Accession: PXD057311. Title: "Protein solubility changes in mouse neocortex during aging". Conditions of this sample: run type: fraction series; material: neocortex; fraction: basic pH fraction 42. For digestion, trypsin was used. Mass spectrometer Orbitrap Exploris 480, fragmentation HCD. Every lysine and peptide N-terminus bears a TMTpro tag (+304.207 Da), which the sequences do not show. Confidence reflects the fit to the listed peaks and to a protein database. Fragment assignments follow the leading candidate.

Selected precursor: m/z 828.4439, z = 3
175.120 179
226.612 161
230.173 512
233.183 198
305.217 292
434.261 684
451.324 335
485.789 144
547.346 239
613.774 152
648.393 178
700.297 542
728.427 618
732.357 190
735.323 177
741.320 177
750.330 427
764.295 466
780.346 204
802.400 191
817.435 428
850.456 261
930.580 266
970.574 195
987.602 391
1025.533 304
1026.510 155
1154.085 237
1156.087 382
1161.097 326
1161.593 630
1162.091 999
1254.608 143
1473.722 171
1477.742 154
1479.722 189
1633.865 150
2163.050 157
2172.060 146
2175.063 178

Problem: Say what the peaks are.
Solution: {"y1 +K": 451.324, "y5": 930.580, "y6 +G": 987.602, "y12": 1633.865, "y12^2+": 817.435, "y16^2+": 1025.533, "b1 +E": 434.261, "b2 +L": 547.346, "b3 +T": 648.393, "b5 +SD": 850.456, "b9": 1254.608, "y6-17": 970.574, "y6-17^2+": 485.789, "intact tag": 305.217}

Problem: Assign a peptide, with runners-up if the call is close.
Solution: ELTSDSSTENQGPPREK, probability 0.99

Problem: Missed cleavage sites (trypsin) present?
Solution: After R15; 1 in total.

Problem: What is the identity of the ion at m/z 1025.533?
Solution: At m/z 1025.533: y16^2+, corresponding to the last 16 residues (LTSDSSTENQGPPREK), charge 2+.

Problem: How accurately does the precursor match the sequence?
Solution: m/z (calc) = 828.4338; error = +12.2 ppm.

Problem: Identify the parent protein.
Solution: CTTNBP2 N-terminal-like protein (Cttnbp2nl, Q99LJ0), residues 361 to 377.